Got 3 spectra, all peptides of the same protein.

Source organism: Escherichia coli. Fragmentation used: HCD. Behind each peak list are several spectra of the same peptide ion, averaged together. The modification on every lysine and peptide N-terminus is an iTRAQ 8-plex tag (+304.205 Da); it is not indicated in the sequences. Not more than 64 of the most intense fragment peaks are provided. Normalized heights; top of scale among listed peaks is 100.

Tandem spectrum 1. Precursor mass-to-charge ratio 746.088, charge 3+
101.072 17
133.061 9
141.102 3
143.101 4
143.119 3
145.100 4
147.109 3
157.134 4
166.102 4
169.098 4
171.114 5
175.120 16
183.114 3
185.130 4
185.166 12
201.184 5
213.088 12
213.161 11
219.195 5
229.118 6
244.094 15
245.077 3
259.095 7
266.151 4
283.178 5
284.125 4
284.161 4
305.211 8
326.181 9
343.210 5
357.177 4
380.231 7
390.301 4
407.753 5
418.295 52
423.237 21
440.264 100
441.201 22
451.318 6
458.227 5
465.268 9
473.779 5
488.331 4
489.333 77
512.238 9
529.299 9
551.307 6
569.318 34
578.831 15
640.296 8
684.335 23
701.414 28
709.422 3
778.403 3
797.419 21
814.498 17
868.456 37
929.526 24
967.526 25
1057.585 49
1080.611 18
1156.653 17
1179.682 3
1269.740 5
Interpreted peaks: 440.264 = y4 | 489.333 = b2 | 418.295 = b1 | 1057.585 = b7 | 868.456 = y8 | 701.414 = b4 | 967.526 = y9 | 929.526 = b6 | 684.335 = y6 | 441.201 = int PDLD | 797.419 = y7 | 423.237 = y4-NH3 | 1080.611 = y10 | 1156.653 = b8 | 814.498 = b5 | 101.072 = imm. Q | 175.120 = y1 | 244.094 = int DQ | 185.166 = int VL-CO | 213.088 = int PD | 213.161 = int VL | 326.181 = y3-NH3 | 305.211 = tag ion | 229.118 = int DL | 1269.740 = b9 | 343.210 = y3 | 171.114 = int VA | 169.098 = int AP | 390.301 = a1 | 157.134 = int AL-CO | 357.177 = int LDQ | 185.130 = int AL | 284.125 = int APD | 266.151 = int PPA | 1179.682 = y11 | 143.119 = int VA-CO | 245.077 = int DE | 141.102 = int AP-CO
Peptide call: IAPDLDQVLVALDEPPAR - 99%

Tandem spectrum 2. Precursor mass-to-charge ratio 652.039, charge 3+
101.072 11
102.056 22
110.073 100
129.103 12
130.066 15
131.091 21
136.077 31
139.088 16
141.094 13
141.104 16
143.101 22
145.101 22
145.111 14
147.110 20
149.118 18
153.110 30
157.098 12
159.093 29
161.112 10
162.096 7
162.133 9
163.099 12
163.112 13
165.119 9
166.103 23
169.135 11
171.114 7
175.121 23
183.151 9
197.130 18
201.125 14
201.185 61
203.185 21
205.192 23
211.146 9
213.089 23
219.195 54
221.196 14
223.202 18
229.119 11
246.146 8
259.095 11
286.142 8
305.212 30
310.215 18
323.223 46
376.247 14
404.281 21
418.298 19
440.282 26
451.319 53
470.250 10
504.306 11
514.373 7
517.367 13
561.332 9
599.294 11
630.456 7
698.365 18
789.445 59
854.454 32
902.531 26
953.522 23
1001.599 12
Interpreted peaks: 110.073 = imm. H | 789.445 = b5 | 854.454 = y8 | 305.212 = tag ion | 902.531 = b6 | 953.522 = y9 | 175.121 = y1 | 102.056 = imm. E | 698.365 = y6 | 1001.599 = b7 | 101.072 = imm. Q | 504.306 = b2 | 599.294 = y5 | 470.250 = y4 | 561.332 = b3 | 286.142 = int GLD
Peptide call: AQGLDIVVGVVETHGR - 99%

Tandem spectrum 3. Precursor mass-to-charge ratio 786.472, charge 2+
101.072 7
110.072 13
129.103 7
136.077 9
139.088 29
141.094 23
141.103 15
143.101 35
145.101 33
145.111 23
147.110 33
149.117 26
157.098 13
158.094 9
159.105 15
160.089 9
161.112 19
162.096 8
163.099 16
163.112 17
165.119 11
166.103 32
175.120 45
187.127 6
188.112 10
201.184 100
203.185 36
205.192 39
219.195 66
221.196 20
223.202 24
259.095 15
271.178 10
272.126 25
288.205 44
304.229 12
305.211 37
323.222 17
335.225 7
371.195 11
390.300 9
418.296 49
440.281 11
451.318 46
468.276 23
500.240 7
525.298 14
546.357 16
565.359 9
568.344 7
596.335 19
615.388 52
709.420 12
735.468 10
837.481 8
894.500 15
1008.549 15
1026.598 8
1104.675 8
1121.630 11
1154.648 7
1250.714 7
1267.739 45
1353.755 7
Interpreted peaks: 418.296 = b1 | 451.318 = y1 | 305.211 = tag ion | 546.357 = b2 | 894.500 = b6 | 1008.549 = b7 | 1121.630 = b8 | 390.300 = a1 | 1026.598 = y7 | 1154.648 = y8 | 101.072 = imm. Q
Peptide call: IQSGGFNLK - 95%

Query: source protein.
Sensor protein KdpD (kdpD, P21865).

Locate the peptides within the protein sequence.
AQGLDIVVGVVETHGR (50-65), IAPDLDQVLVALDEPPAR (363-380), IQSGGFNLK (727-735).

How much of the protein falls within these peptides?
Of the 894 residues in the protein, the peptides cover 43, or 5%.